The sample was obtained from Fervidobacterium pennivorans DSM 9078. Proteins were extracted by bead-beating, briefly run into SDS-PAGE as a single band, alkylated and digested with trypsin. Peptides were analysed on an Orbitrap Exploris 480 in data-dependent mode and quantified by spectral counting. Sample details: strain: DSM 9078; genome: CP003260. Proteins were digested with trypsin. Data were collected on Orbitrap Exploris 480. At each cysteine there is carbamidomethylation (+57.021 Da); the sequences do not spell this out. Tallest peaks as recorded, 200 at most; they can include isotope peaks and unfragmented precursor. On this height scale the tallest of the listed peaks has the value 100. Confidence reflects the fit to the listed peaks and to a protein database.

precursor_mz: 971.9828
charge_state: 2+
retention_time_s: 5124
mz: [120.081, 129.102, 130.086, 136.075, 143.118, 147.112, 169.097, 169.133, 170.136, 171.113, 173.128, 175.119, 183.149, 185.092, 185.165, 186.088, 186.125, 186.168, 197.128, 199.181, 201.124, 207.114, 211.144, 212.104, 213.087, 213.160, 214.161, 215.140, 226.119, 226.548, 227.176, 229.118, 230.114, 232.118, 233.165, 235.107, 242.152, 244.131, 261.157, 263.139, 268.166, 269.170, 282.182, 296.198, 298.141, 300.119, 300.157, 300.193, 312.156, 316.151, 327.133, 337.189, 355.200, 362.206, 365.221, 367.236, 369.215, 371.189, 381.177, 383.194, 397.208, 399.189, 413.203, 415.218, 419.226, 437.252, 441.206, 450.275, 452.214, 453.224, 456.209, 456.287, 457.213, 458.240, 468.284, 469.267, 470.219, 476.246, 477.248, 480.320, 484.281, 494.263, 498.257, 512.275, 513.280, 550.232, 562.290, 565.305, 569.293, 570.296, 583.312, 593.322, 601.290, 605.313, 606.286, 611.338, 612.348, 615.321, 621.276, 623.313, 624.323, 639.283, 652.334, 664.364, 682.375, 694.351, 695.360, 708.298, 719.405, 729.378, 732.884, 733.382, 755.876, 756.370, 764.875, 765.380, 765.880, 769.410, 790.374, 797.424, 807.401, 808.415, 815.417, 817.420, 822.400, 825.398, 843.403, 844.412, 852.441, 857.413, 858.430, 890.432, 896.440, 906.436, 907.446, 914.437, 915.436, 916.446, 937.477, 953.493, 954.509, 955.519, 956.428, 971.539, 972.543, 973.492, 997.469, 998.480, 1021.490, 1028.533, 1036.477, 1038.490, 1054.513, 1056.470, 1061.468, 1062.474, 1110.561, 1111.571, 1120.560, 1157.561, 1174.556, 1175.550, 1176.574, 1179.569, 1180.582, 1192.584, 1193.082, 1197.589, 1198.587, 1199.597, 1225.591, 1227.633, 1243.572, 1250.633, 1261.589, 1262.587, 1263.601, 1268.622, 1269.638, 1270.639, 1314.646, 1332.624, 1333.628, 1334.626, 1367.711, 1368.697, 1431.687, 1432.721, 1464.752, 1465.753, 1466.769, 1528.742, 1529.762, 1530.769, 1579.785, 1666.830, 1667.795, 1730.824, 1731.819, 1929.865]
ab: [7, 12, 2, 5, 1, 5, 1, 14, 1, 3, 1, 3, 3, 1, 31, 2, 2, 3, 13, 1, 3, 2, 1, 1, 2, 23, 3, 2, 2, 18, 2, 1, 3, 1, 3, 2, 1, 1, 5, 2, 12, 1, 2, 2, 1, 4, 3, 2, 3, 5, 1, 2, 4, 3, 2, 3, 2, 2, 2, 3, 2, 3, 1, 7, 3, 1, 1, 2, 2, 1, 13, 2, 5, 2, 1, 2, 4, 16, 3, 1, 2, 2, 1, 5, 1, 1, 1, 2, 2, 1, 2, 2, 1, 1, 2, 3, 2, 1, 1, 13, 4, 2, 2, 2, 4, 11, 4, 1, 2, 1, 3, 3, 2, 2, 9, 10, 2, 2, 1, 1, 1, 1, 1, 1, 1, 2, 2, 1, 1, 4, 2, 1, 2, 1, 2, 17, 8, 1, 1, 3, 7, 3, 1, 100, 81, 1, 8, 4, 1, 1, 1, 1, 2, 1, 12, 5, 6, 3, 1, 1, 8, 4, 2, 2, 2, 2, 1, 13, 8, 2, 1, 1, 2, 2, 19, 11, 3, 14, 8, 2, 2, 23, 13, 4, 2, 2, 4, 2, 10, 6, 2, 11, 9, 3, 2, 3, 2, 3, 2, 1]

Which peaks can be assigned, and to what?
120.081: Imm-F, 129.102: y1-H2O, 130.086: y1-NH3, 136.075: Imm-Y, 143.118: internal VA-CO, 147.112: y1, 169.133: internal PV-CO, 170.136: internal PV-CO iso1, 171.113: internal VA, 173.128: internal LS-CO, 185.092: internal DP-CO, 185.165: a2, 186.168: a2 iso1, 197.128: internal PV, 201.124: internal LS, 207.114: internal YA-CO, 213.087: internal DP, 213.160: b2, 214.161: b2 iso1, 235.107: internal YA, 244.131: y2-NH3, 261.157: y2, 268.166: internal PVA, 269.170: internal PVA iso1, 282.182: b3-H2O, 298.141: internal LSD-H2O, 300.119: internal SDP, 300.193: b3, 312.156: internal DPV, 316.151: internal LSD, 355.200: internal PVAS, 362.206: y3, 383.194: internal DPVA, 397.208: b4-H2O, 399.189: internal SDPV, 413.203: internal LSDP, 415.218: b4, 419.226: y4, 458.240: y5-H2O, 468.284: internal PVASL, 476.246: y5, 477.248: y5 iso1, 494.263: b5-H2O, 512.275: b5, 513.280: b5 iso1, 593.322: b6-H2O, 605.313: y6-H2O, 606.286: y6-NH3, 611.338: b6, 615.321: internal PVASLM(+15.99), 623.313: y6, 664.364: b7-H2O, 682.375: b7, 694.351: y7, 695.360: y7 iso1, 755.876: y15-H2O++, 756.370: y15-H2O++ iso1, 764.875: y15++, 765.380: y15++ iso1, 765.880: y15++ iso2, 769.410: b8, 822.400: y16++, 857.413: y8, 914.437: y9, 915.436: y9 iso1, 916.446: y9 iso2, 997.469: y10-CH4SO, 998.480: y10-CH4SO iso1, 1061.468: y10, 1062.474: y10 iso1, 1110.561: y11-CH4SO, 1111.571: y11-CH4SO iso1, 1174.556: y11, 1175.550: y11 iso1, 1197.589: y12-CH4SO, 1198.587: y12-CH4SO iso1, 1199.597: y12-CH4SO iso2, 1243.572: y12-H2O, 1261.589: y12, 1262.587: y12 iso1, 1263.601: y12 iso2, 1268.622: y13-CH4SO, 1332.624: y13, 1333.628: y13 iso1, 1334.626: y13 iso2, 1431.687: y14, 1464.752: y15-CH4SO, 1465.753: y15-CH4SO iso1, 1466.769: y15-CH4SO iso2, 1528.742: y15, 1730.824: y17, 1731.819: y17 iso1

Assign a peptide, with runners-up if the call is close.
VLSDPVASLM(+15.99)GYAFGGTNK, probability 99%

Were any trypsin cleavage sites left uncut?
No.